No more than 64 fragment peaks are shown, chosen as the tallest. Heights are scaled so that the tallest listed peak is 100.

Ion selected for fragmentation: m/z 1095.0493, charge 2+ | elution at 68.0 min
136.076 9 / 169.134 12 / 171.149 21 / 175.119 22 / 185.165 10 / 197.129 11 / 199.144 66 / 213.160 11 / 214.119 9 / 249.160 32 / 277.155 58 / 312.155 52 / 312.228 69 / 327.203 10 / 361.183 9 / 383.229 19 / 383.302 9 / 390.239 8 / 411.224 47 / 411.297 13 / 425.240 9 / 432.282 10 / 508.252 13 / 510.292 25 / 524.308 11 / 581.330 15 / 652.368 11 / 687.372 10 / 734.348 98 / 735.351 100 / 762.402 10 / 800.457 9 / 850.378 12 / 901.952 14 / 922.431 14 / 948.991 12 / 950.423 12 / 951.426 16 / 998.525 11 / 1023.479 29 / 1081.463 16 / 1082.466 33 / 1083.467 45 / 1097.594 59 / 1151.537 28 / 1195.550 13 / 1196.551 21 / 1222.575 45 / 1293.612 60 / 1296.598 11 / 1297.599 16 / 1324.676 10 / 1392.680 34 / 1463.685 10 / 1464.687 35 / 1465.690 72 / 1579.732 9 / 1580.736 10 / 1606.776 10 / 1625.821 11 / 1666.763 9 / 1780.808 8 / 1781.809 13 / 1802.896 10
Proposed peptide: VVLVNSNPATIMTDPEFADR, firm, 99%
Mods: none
Theoretical neutral mass: 2188.0834 Da
Error: +0.3 ppm
Intensity explained: 25%
Bond coverage: 10 of 19
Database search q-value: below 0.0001
Organism: Sulfurospirillum multivorans
Residues whose order the peaks leave open: N5-N7, P8-I11, T13-D14, P15-E16, A18-D19
Peak assignments: {"175.119": "y1+ +R", "361.183": "y3+ +AD", "508.252": "y4+ +F", "734.348": "y6+ +PE", "950.423": "y8+ +TD", "1081.463": "y9+ +M", "1463.685": "y13+", "199.144": "b2+ +VV", "312.228": "b3+ +L", "411.297": "b4+ +V", "171.149": "a2+", "383.302": "a4+", "327.203": "int(LVN)", "383.229": "int(PATI)"}

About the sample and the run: Species listed for the study: Sulfurospirillum multivorans and Sulfurospirillum cavolei NBRC 109482. Conditions of this sample: material: cells; extract: crude extract, short SDS gel cleanup. The peptides result from digestion with trypsin. For these measurements the instrument was Orbitrap Fusion and fragmentation was done by HCD.